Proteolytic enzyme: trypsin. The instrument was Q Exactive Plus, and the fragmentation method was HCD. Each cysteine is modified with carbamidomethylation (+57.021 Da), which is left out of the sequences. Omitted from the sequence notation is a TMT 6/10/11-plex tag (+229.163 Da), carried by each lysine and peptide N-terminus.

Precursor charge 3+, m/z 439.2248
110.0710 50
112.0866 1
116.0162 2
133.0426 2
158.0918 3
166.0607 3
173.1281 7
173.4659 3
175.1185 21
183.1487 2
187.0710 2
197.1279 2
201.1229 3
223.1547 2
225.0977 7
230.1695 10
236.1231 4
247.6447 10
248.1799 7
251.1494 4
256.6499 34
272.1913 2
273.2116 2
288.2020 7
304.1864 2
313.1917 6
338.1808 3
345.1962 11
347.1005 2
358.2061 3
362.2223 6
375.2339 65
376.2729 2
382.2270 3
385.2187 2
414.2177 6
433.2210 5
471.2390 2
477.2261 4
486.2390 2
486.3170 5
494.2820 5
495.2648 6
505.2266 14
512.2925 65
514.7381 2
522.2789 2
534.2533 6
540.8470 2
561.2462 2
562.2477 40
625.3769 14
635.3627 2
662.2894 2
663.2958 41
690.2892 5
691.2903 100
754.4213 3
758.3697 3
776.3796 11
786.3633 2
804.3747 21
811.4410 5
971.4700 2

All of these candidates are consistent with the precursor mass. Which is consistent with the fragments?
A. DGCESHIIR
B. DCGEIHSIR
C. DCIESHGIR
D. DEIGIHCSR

Option B. The matched b and y ions number 11 for A, 17 for B, 8 for C and 4 for D.

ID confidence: almost certain, 99%
Matched peaks: 175.1185 = y1, 288.2020 = y2, 375.2339 = y3, 512.2925 = y4, 256.6499 = y4++, 625.3769 = y5, 313.1917 = y5++, 754.4213 = y6, 811.4410 = y7, 971.4700 = y8, 486.2390 = y8++, 345.1962 = b1, 505.2266 = b2, 562.2477 = b3, 691.2903 = b4, 804.3747 = b5, 514.7381 = b7++, 158.0918 = y1-NH3, 358.2061 = y3-NH3, 494.2820 = y4-H2O, 495.2648 = y4-NH3, 247.6447 = y4-H2O++, 304.1864 = y5-H2O++, 786.3633 = b5-H2O, 534.2533 = a3, 663.2958 = a4, 776.3796 = a5, 433.2210 = parent-H2O+++, 173.1281 = internal-SI-CO, 187.0710 = internal-GE, 201.1229 = internal-SI, 223.1547 = internal-IH-CO, 225.0977 = internal-HS, 251.1494 = internal-IH, 338.1808 = internal-IHS, 347.1005 = internal-CGE, 110.0710 = immonium H, 112.0866 = immonium R-NH3, 133.0426 = immonium C(cam), 230.1695 = intact tag